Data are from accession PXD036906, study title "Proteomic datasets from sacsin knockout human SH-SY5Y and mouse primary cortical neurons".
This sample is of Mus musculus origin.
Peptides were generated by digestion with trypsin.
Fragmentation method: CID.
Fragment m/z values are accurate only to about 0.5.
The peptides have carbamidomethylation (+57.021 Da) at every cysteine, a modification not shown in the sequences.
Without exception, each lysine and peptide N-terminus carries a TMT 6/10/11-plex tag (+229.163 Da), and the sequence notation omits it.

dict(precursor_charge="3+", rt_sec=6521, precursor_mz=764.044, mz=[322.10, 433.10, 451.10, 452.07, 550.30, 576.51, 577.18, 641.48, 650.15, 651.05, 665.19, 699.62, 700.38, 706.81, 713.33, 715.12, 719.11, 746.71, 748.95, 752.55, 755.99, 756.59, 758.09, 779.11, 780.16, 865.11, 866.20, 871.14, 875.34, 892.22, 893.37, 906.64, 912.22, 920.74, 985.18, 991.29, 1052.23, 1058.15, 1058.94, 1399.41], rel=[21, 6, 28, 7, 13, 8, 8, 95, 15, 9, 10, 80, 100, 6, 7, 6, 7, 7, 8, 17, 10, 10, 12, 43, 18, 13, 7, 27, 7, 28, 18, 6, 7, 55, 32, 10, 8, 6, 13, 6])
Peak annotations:
322.10: y_2+ +FR
451.10: y_3+ +E
550.30: y_4+ +V
665.19: y_5+ +D
779.11: y_6+ +N
892.22: y_7+ +L
991.29: y_8+ +V
713.33: y_11++ +WTF
865.11: b_5+
650.15: b_8++ +WTF
699.62: b_9++ +V
755.99: b_10++ +L
871.14: b_12++ +ND
920.74: b_13++ +V
985.18: b_14++ +E
1058.94: b_15++ +F
875.34: y_7-NH3+
641.48: b_8-H2O++
758.09: precursor-H2O+++
452.07: y_3+ isotope
780.16: y_6+ isotope
866.20: b_5+ isotope
893.37: y_7+ isotope
Peptide: FCDNVWTFVLNDVEFR
Probability correct: 0.99
Also possible: none in contention
Monoisotopic mass: 2289.1091 Da
Bond coverage: 9 of 15
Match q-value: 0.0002
From protein: Transcription initiation factor IIA subunit 2 (Gtf2a2, Q80ZM7)